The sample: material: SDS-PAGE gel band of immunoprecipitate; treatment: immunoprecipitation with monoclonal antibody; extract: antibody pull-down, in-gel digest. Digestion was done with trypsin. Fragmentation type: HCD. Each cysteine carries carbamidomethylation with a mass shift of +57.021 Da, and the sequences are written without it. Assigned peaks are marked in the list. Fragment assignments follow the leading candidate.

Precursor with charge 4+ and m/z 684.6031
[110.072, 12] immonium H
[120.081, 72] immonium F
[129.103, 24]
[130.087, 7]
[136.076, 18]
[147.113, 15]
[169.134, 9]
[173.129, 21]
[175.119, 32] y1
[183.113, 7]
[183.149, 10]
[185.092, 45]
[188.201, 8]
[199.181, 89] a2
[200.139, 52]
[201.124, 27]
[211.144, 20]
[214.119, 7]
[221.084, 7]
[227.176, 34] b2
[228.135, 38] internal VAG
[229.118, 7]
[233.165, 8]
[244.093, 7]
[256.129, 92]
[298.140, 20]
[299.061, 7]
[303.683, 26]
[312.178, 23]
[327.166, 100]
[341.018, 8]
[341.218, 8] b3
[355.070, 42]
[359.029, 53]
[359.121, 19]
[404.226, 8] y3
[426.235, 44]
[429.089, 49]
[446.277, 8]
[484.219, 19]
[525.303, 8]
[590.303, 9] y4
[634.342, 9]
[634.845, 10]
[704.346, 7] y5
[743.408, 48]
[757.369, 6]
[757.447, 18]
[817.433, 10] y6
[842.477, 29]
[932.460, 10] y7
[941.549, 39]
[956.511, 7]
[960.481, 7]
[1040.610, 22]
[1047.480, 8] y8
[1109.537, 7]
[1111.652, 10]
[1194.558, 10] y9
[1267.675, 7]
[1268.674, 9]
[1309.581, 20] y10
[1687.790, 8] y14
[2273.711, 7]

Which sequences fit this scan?
IINLSSLAHVAGHIDFDDLNWQTR - 99%

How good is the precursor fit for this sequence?
The calculated m/z is 684.6030, so the error is +0.2 ppm.